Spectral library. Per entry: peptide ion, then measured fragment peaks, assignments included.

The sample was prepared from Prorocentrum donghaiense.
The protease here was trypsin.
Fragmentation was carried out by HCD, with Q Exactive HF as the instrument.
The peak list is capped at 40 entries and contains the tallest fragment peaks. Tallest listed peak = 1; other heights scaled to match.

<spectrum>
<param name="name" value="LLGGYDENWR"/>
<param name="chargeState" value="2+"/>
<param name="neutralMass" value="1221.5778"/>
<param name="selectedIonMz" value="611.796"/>
<peak_mz>110.709 120.081 129.102 136.075 143.117 147.112 159.092 171.113 173.129 175.119 177.101 199.180 199.200 201.123 226.118 227.176 228.134 304.372 335.136 475.239 604.283 719.305 882.367 939.389 979.396 996.182 996.414 1097.701 1109.502</peak_mz>
<i>0.02 0.12 0.05 0.26 0.03 0.03 0.03 0.03 0.32 0.12 0.03 0.96 0.04 0.05 0.02 0.21 0.03 0.06 0.02 0.08 0.22 0.20 0.04 0.11 0.03 0.03 1.00 0.02 0.11</i>
<ann>"" "" "" "immonium Y" "internal LG-CO" "" "immonium W" "internal LG" "" "y1" "" "a2" "" "" "" "b2" "internal LGG" "" "" "y3" "y4" "y5" "y6" "y7" "y8-NH3" "" "y8" "" "y9"</ann>
</spectrum>
Certainty: 0.99

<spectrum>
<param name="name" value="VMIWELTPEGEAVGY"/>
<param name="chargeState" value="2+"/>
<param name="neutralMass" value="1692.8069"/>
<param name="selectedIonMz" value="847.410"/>
<peak_mz>102.055 136.075 143.118 155.118 159.091 165.054 171.112 182.081 187.072 193.097 203.121 227.102 231.116 239.102 258.107 284.123 300.168 304.376 316.129 338.170 344.200 357.176 385.169 395.152 413.165 429.211 484.201 512.249 514.210 530.267 555.278 560.252 583.268 585.248 659.320 673.335 772.404 821.364 855.440 873.453</peak_mz>
<i>0.25 0.52 0.19 0.20 0.36 0.22 0.18 0.91 0.30 0.52 0.45 0.45 0.85 1.00 0.24 0.38 0.18 0.27 0.36 0.17 0.37 0.17 0.14 0.14 0.74 0.37 0.58 0.17 0.27 0.18 0.30 0.19 0.35 0.24 0.31 0.19 0.21 0.44 0.27 0.30</i>
<ann>"immonium E" "immonium Y" "internal AV-CO" "" "immonium W" "" "internal AV" "y1" "internal EG" "" "a2" "internal PE" "b2" "y2" "internal GEA" "internal PEG" "internal IW" "" "internal WE" "y3" "b3" "internal GEAV" "internal TPEG" "" "internal PEGE" "internal IWE" "internal PEGEA" "" "" "" "" "internal MIWE" "internal PEGEAV" "" "b5" "" "b6" "y8" "b7-H2O" "b7"</ann>
</spectrum>
Certainty: 0.99